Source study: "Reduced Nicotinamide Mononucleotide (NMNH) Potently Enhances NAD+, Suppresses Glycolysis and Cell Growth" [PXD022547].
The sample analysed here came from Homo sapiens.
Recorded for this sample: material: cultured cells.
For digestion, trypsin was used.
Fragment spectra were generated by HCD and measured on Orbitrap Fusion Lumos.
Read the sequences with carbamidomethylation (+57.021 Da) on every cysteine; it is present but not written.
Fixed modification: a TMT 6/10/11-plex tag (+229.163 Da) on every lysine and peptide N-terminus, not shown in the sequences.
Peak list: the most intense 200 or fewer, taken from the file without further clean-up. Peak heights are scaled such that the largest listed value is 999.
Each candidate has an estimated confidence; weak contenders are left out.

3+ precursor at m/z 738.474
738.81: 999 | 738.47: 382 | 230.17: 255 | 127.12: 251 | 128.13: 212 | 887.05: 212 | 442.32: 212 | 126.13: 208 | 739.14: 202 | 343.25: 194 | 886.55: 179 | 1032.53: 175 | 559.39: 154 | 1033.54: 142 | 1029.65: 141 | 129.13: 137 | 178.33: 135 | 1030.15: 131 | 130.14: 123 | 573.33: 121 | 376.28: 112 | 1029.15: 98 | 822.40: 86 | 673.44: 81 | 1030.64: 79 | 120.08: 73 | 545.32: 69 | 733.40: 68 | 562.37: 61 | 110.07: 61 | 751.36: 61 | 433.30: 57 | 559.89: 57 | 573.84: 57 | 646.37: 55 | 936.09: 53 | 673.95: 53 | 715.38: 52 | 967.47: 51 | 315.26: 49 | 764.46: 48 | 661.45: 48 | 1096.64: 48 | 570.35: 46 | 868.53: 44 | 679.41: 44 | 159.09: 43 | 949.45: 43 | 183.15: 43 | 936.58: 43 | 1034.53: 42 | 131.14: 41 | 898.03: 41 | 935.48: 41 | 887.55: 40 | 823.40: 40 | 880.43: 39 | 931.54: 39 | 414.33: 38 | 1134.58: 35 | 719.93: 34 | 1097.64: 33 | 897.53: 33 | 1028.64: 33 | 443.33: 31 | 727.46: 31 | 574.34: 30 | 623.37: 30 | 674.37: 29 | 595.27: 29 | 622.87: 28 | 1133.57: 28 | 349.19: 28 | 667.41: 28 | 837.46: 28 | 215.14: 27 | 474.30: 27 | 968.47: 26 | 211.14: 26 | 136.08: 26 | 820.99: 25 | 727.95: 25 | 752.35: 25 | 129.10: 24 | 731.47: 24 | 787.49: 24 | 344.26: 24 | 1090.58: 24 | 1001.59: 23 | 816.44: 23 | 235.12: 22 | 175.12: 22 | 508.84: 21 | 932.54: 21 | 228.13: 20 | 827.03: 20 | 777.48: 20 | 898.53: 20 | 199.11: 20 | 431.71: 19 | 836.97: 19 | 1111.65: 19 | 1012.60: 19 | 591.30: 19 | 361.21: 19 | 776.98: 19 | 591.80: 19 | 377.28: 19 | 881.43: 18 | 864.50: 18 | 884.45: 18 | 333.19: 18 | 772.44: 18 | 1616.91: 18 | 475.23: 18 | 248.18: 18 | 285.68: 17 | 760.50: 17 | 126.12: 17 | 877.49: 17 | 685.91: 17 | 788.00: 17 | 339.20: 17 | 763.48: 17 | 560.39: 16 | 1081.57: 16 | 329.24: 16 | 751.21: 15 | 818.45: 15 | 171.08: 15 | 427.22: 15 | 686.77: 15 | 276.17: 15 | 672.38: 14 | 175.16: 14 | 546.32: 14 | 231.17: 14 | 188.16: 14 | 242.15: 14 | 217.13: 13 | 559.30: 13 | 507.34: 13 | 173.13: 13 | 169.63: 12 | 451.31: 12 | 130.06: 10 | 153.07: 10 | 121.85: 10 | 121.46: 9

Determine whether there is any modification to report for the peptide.
Negative.

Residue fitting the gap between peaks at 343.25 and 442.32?
The spacing comes out at 99.07. That corresponds to valine (V), residue mass 99.07.

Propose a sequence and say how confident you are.
#1 LVPTLDLDKVVSVK - 99%

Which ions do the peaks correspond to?
- tag reporter, 126.12
- tag reporter, 126.13
- tag reporter, 127.12
- tag reporter, 128.13
- tag reporter, 129.13
- tag reporter, 130.14
- tag reporter, 131.14
- intact tag, 230.17
- intact tag M+1, 231.17
- a1, 315.26
- b1, 343.25
- b1 M+1, 344.26
- y1, 376.28
- y1 M+1, 377.28
- a2, 414.33
- internal PTLD, 427.22
- b2, 442.32
- b2 M+1, 443.33
- y6^2, 559.39
- y6^2 M+1, 559.89
- y6^2 M+2, 560.39
- y3, 562.37
- y4, 661.45
- y8^2, 673.44
- y8^2 M+1, 673.95
- b9^2, 727.46
- b9^2 M+1, 727.95
- p^3, 738.47
- b6, 868.53
- y12^2, 886.55
- y12^2 M+1, 887.05
- y12^2 M+2, 887.55
- y13^2, 936.09
- b8, 1096.64
- b8 M+1, 1097.64